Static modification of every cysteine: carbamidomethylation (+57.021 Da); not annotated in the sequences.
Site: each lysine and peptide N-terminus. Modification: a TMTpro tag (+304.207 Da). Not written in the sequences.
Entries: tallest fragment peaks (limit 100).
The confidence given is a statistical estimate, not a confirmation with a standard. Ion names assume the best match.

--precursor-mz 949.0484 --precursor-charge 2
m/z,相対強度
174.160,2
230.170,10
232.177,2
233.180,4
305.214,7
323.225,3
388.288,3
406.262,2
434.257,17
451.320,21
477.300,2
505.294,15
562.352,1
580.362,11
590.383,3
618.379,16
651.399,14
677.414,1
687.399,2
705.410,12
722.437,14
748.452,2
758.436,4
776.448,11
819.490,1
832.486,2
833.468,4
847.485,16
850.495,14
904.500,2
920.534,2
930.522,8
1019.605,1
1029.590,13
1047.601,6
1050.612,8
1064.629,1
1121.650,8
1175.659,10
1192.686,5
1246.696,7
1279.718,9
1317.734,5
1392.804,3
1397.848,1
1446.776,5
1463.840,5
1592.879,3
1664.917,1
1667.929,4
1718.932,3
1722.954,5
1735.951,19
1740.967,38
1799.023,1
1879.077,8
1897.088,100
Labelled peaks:
mz,ion
451.32,y1 +K
580.36,y2 +E
651.40,y3 +A
722.44,y4 +A
850.50,y5 +Q
1050.61,y7 +TV
1121.65,y8 +A
1192.69,y9 +A
1279.72,y10 +S
1392.80,y11 +L
1463.84,y12 +A
434.26,b1 +E
505.29,b2 +A
618.38,b3 +L
705.41,b4 +S
776.45,b5 +A
847.49,b6 +A
1047.60,b8 +TV
1175.66,b9 +Q
1246.70,b10 +A
1317.73,b11 +A
1446.78,b12 +E
562.35,y2-H2O
832.49,y5-H2O
833.47,y5-NH3
687.40,b4-H2O
758.44,b5-H2O
930.52,b7-H2O
1029.59,b8-H2O
406.26,a1
477.30,a2
590.38,a3
677.41,a4
748.45,a5
819.49,a6
1019.61,a8
1897.09,precursor
305.21,intact tag
Peptide candidates:
  EALSAATVQAAEK (confidence 0.99)
Modified residues: only the fixed ones
Calculated monoisotopic mass: 1896.0813 Da
Error: +0.5 ppm
Share of listed intensity explained: 78%
Cleavages seen: 11 of 12
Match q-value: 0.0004
Order not shown by the fragments: T7-V8

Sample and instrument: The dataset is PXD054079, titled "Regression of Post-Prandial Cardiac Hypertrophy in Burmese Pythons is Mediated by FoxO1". The biological source of the sample is Python bivittatus. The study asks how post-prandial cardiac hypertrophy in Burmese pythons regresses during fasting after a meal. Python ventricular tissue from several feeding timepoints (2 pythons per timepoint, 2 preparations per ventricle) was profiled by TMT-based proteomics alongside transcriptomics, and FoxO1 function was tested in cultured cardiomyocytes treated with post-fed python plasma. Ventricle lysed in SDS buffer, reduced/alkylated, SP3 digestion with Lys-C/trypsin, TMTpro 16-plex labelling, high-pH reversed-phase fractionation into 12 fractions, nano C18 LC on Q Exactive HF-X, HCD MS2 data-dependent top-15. Sample details: material: heart ventricle tissue; mixed: pooled feeding timepoints (TMT multiplex). Proteins were digested with trypsin. The measurements were made on Q Exactive HF-X. The software merged each recognised isotope cluster into one peak at charge 1.